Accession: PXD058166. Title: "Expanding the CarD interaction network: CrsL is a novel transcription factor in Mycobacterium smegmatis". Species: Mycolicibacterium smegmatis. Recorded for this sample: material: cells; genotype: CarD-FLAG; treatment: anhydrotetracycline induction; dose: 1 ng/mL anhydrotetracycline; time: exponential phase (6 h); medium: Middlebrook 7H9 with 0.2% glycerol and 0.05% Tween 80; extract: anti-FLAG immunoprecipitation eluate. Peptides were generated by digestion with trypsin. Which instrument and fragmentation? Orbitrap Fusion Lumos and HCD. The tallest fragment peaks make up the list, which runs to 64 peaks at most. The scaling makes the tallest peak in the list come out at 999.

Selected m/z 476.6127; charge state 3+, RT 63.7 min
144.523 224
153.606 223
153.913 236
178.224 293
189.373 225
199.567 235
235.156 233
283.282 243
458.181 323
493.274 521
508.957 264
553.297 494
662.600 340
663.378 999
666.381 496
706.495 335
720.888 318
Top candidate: GPVVEALVGLGFAAK
Estimated confidence: fairly confident, 90%
Molecular formula: C67H110N16O18; Monoisotopic mass: 1426.8184 Da; Intensity explained: 42%; Bonds covered: 4 of 14; Stretches of unproven order: G1-A6, G9-L10, G11-K15
Annotation:
144.523 224 unassigned
153.606 223 unassigned
153.913 236 unassigned
178.224 293 unassigned
189.373 225 unassigned
199.567 235 unassigned
235.156 233 unassigned
283.282 243 unassigned
458.181 323 unassigned
493.274 521 y5
508.957 264 unassigned
553.297 494 b6
662.600 340 unassigned
663.378 999 y7
666.381 496 b7
706.495 335 unassigned
720.888 318 unassigned